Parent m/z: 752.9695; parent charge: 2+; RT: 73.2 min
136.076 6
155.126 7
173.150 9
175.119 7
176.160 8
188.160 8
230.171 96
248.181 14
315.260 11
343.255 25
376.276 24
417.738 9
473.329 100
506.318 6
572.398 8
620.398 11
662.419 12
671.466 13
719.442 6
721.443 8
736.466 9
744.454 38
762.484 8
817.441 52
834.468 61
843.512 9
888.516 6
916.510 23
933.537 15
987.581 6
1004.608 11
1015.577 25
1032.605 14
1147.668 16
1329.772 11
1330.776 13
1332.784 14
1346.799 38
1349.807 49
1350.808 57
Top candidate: [TMT6plex]-LYRGDVVPK[TMT6plex] [confident]
PTMs: a TMT 6/10/11-plex tag on the N-terminus and a TMT 6/10/11-plex tag on K9
Calculated mass: 1503.9179 Da
Precursor error: +4.4 ppm
Cleavages seen: 8 of 8
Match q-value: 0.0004
Peptide ends: one end was not made by the enzyme
Order taken from the database: none
Matched peaks: {"imm(Y)": 136.08, "tag ion": 230.17, "a_1": 315.26, "b_1": 343.26, "y_1": 376.28, "b_5(2+)": 417.74, "y_2": 473.33, "b_2": 506.32, "y_3": 572.40, "b_3": 662.42, "y_4": 671.47, "b_4": 719.44, "parent-NH3(2+)": 744.45, "b_5-NH3": 817.44, "b_5": 834.47, "y_6": 843.51, "b_6-NH3": 916.51, "b_6": 933.54, "a_7": 1004.61, "b_7-NH3": 1015.58, "b_7": 1032.61}

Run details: The specimen is from Mus musculus. Experimental condition: material: spinal cord, Triton X-100 insoluble fraction; extract: 0.5% Triton X-100 insoluble fraction. Proteolytic enzyme: trypsin. Analysis was carried out on Orbitrap Fusion Lumos.